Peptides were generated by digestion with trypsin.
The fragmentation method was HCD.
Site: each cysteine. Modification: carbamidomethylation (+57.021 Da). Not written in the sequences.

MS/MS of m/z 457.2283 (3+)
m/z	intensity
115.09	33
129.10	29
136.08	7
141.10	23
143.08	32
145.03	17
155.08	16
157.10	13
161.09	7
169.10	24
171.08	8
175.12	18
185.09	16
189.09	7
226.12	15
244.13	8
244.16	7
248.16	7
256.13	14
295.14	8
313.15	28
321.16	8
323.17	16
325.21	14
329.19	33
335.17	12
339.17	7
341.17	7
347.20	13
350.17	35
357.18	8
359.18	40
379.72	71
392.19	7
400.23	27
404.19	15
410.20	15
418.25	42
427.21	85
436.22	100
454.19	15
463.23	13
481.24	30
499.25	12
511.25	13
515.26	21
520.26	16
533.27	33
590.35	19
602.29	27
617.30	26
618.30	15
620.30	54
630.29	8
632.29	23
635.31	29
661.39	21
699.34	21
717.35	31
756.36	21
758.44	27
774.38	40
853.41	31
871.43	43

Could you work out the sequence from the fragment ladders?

The precursor sits at m/z 457.2283 with charge 3+, so the neutral mass is 1368.663 Da.

y series, reading in from the C-terminus, initial value water plus a proton (19.018):
y1 175.12: +156.10 = R
y3 347.20: +172.08 = a gap that may be A + T (this step gives no order)
y4 418.25: +71.05 = A
y5 533.27: +115.02 = D
y6 620.30: +87.03 = S
y7 717.35: +97.05 = P
y8 774.38: +57.03 = G
y9 871.43: +97.05 = P
From the last y ion to the whole peptide (MH+): 498.24 = a gap, not read here

b series, N-terminal end first, starting from the mass of a proton (1.007):
b2 143.08: +142.07 = possibly A + A
b3 244.13: +101.05 = T
b 499.25: +255.12 = a gap, not read here

That gives [142.07 Da]T[255.12 Da]PGPSDA[172.08 Da]R; these steps do not settle the rest.

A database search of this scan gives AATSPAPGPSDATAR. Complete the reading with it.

Gap 142.07 -> AA (142.074)
Gap 255.12 -> SPA (255.122)
Gap 172.08 -> TA (172.085)
Whole peptide: calculated 1368.663 Da, measured 1368.663.

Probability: 99%
What each peak is:
  175.12 y(1)+
  347.20 y(3)+
  418.25 y(4)+
  533.27 y(5)+
  620.30 y(6)+
  717.35 y(7)+
  359.18 y(7)++
  774.38 y(8)+
  871.43 y(9)+
  436.22 y(9)++
  520.26 y(11)++
  143.08 b(2)+
  244.13 b(3)+
  499.25 b(6)+
  329.19 y(3)-H2O+
  400.23 y(4)-H2O+
  515.26 y(5)-H2O+
  602.29 y(6)-H2O+
  699.34 y(7)-H2O+
  350.17 y(7)-H2O++
  756.36 y(8)-H2O+
  853.41 y(9)-H2O+
  427.21 y(9)-H2O++
  511.25 y(11)-H2O++
  226.12 b(3)-H2O+
  313.15 b(4)-H2O+
  410.20 b(5)-H2O+
  481.24 b(6)-H2O+
  635.31 b(8)-H2O+
  115.09 a(2)+
  141.10 int PA-CO
  155.08 int PG
  157.10 int SP-CO
  161.09 int TS-CO
  169.10 int PA
  171.08 int TS-H2O
  185.09 int SP
  189.09 int TS
  256.13 int SPA
  323.17 int PAPG
  357.18 int ATSP
  454.19 int PGPSD